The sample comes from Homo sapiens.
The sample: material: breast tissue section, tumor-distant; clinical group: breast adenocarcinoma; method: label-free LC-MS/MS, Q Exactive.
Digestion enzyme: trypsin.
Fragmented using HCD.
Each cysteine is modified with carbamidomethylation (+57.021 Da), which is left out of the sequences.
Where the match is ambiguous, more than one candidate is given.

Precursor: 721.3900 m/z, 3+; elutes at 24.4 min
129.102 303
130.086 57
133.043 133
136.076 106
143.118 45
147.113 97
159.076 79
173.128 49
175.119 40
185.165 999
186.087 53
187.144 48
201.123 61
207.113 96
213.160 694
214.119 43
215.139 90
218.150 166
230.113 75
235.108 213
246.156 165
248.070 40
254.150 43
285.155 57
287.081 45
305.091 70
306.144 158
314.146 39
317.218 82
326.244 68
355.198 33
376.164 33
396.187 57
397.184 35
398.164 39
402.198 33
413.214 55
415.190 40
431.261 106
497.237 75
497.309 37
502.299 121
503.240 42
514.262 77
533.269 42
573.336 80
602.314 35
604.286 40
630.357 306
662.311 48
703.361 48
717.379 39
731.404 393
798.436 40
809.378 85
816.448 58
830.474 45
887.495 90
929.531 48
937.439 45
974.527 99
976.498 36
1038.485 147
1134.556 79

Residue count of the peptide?
22 residues in total.

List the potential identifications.
IVLTGTKDTVCSGVTGAANVAK
Chance of being right: 99%
Runners-up: none close

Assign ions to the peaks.
y1 +K (147.11), y2 +A (218.15), y3 +V (317.22), y4 +N (431.26), y5 +A (502.30), y6 +A (573.34), y7 +G (630.36), y8 +T (731.40), y9 +V (830.47), y10 +G (887.50), y11 +S (974.53), y12 +C (1134.56), b2 +IV (213.16), b3 +L (326.24), b9 (929.53), y1-H2O (129.10), y1-NH3 (130.09), y2-NH3 (201.12), a2 (185.17), int TG (159.08), int AN (186.09), int LT-CO (187.14), int NV (214.12), int LT (215.14), int TGA (230.11), int CS (248.07), int ANV (285.16), int CSG-H2O (287.08), int CSG (305.09), int GAAN (314.15), int GTKD (402.20), Imm-C(cam) (133.04)